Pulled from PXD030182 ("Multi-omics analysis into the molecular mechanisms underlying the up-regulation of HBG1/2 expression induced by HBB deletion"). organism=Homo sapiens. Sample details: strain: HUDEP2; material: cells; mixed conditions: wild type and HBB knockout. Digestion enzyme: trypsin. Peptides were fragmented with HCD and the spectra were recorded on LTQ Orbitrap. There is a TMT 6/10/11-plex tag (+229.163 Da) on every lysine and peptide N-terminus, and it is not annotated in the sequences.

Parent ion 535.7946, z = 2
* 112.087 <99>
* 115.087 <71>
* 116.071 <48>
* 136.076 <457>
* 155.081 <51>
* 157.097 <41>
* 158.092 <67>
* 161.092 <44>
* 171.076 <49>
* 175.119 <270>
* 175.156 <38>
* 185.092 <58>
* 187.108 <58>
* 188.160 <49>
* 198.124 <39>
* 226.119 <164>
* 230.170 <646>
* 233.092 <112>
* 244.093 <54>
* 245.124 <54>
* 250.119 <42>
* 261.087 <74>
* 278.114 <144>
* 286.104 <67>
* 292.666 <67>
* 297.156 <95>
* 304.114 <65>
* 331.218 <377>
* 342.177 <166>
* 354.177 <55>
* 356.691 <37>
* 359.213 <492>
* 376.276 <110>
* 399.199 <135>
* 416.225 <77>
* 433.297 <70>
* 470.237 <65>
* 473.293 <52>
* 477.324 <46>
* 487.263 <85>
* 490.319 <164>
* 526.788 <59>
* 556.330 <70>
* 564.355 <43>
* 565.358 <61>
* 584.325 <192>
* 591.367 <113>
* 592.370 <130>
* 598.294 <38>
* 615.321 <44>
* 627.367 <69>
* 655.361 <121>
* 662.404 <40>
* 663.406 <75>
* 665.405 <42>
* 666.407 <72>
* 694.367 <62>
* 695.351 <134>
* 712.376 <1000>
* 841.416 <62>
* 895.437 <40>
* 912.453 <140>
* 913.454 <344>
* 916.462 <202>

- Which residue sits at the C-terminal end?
  Arginine (R)

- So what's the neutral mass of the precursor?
  1069.575 Da, from (m/z − 1.00728) × 2.

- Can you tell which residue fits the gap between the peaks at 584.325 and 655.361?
  Taking the difference yields 71.036, in agreement with alanine (A), residue mass 71.037.

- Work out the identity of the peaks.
  175.119 [y1 +R] | 416.225 [y4 +GPS] | 487.263 [y5 +A] | 615.321 [y6 +Q] | 356.691 [y7^2+ +P] | 359.213 [b1 +E] | 584.325 [b3 +PQ] | 655.361 [b4 +A] | 712.376 [b5 +G] | 158.092 [y1-NH3] | 245.124 [y2-NH3] | 342.177 [y3-NH3] | 399.199 [y4-NH3] | 470.237 [y5-NH3] | 598.294 [y6-NH3] | 694.367 [b5-H2O] | 695.351 [b5-NH3] | 331.218 [a1] | 556.330 [a3] | 627.367 [a4] | 526.788 [prec-H2O^2+] | 155.081 [GP internal] | 157.097 [PS-CO internal] | 185.092 [PS internal] | 198.124 [PQ-CO internal] | 226.119 [PQ internal] | 297.156 [PQA internal] | 354.177 [PQAG internal] | 112.087 [Imm-R-NH3] | 230.170 [whole tag]

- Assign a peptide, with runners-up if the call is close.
  EPQAGPSR - near certain

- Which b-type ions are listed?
  b1, b3, b4 and b5.

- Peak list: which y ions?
  y1, y4, y5, y6 and y7.

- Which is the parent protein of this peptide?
  Kinesin-like protein KIF26A (KIF26A, Q9ULI4), residues 1191 to 1198.

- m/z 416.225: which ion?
  The signal at m/z 416.225 is annotated y4: the last 4 residues (GPSR), charge 1+.